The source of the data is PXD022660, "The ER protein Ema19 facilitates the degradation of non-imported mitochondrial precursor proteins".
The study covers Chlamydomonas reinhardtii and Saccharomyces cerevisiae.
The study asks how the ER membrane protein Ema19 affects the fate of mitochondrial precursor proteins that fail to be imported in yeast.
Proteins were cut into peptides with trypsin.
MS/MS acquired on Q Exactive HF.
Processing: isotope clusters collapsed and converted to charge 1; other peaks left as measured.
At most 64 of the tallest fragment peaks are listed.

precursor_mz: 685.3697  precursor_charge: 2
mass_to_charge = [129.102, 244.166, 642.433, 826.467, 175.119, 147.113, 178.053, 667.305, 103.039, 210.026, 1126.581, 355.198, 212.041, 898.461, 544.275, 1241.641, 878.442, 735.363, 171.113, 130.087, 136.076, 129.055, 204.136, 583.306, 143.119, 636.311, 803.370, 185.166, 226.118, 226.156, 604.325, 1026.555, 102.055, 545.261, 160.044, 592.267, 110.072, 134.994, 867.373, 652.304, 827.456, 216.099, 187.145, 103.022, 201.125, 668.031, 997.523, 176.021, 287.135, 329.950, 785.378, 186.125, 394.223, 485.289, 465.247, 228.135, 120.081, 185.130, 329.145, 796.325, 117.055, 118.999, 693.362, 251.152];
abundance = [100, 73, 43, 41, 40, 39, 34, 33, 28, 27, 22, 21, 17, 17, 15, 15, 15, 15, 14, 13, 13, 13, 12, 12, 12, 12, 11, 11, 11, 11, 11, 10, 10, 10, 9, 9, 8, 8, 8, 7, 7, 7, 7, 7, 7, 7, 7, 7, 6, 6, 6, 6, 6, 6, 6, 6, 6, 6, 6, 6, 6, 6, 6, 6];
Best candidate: KSQAEPSGIVEPK, very high
Formula: C59H100N16O21; Calculated monoisotopic mass: 1368.7249 Da; Share of listed intensity explained: 43%; Bonds covered: 8 of 12; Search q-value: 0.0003; Taxon: Saccharomyces cerevisiae; Neutral mass: 1368.725 Da
Identified fragments: immonium E (102.055) | y1-H2O (129.102) | y1-NH3 (130.087) | y1 (147.113) | y2-H2O (226.156) | y2 (244.166) | SQA internal (287.135) | QAE internal (329.145) | y3-H2O (355.198) | b5 (544.275) | PSGIVE internal (583.306) | b8 (785.378) | y8 (826.467) | b9 (898.461) | b10 (997.523) | y10 (1026.555) | b11 (1126.581) | y12 (1241.641)